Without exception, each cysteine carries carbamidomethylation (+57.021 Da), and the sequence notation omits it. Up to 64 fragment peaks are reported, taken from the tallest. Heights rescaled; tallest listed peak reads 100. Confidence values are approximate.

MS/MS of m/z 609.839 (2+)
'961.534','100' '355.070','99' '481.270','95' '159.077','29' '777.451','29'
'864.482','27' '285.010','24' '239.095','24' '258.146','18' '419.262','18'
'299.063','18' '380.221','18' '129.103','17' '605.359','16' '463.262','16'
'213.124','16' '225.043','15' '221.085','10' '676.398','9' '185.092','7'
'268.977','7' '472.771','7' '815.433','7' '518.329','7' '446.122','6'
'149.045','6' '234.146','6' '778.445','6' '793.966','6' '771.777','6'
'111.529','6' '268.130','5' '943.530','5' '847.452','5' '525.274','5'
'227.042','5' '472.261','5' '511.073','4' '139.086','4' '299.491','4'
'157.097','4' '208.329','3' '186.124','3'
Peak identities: 234.146 [y2 +SK] | 419.262 [y4 +GK] | 518.329 [y5 +V] | 605.359 [y6 +S] | 676.398 [y7 +A] | 777.451 [y8 +T] | 864.482 [y9 +S] | 961.534 [y10 +P] | 481.270 [y10^2] | 159.077 [b2 +TG] | 258.146 [b3 +V] | 129.103 [y1-H2O] | 380.221 [y8-H2O^2] | 847.452 [y9-NH3] | 943.530 [y10-H2O] | 472.261 [y10-H2O^2] | 525.274 [b6-H2O] | 157.097 [int. GV] | 185.092 [int. PS] | 186.124 [int. GK]
Best match: TGVPSTASVGKSK
Reliability: 0.99
Calculated monoisotopic mass: 1217.6616 Da; Protein match: Protein ITPRID2 (ITPRID2, P28290); Position in protein: 1127-1139; Observed mass: 1217.663 Da

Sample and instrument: The sample derives from Homo sapiens. Enzyme: trypsin. Fragmented by HCD.